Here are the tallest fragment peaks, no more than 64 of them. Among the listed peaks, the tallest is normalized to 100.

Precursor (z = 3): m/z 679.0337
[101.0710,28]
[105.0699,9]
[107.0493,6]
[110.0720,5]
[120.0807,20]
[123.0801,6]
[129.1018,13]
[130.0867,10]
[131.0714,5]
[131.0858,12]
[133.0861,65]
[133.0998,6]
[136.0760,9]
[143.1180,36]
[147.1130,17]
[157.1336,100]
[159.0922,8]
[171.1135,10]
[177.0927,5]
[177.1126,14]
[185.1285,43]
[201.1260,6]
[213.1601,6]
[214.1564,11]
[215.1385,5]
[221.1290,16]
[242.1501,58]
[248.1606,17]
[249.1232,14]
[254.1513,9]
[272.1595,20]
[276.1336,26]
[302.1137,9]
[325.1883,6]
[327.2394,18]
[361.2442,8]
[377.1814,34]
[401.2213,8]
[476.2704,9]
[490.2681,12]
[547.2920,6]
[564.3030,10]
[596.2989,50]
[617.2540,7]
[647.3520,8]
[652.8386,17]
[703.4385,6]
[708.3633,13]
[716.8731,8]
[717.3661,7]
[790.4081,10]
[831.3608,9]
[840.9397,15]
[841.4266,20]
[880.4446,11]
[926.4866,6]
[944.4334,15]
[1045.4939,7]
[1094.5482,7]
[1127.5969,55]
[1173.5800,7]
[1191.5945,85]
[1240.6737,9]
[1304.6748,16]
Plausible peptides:
1. ALGITFQLPEM[Oxidation]DKVDITK [almost certain, 99%]
PTMs: oxidation on M11; Elemental formula: C91H151N21O29S; Monoisotopic mass: 2034.0707 Da; Cleavages seen: 13 of 17; Taxon: Saccharomyces cerevisiae; Neutral mass: 2034.079 Da
Interpreted peaks: Q immonium (101.0710), F immonium (120.0807), y1-H2O+ (129.1018), y1-NH3+ (130.0867), internal LG-CO (143.1180), y1+ (147.1130), a2+ (157.1336), internal LG (171.1135), b2+ (185.1285), a3+ (214.1564), internal IT (215.1385), internal TF-CO (221.1290), b3+ (242.1501), y2+ (248.1606), internal TF (249.1232), internal GIT-H2O (254.1513), internal GIT (272.1595), internal FQ (276.1336), y3+ (361.2442), internal TFQ (377.1814), y7-NH3++ (401.2213), y4+ (476.2704), internal ITFQ (490.2681), y10-CH4SO++ (564.3030), y10++ (596.2989), y11++ (652.8386), y6+ (703.4385), y12-NH3++ (708.3633), y12++ (716.8731), y13++ (790.4081), y14++ (840.9397), y9+ (1094.5482), y10-CH4SO+ (1127.5969), y10-H2O+ (1173.5800), y10+ (1191.5945), y11-CH4SO+ (1240.6737), y11+ (1304.6748)

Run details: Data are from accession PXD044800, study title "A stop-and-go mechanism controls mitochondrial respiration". The biological source of the sample is Saccharomyces cerevisiae. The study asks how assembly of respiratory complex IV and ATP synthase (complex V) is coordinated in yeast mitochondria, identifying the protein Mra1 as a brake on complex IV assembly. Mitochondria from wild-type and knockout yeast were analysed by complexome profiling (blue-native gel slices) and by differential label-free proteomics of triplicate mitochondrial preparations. Conditions of this sample: material: mitochondria. The protein sample was treated with trypsin for digestion. The measurements were made on Orbitrap Exploris 480.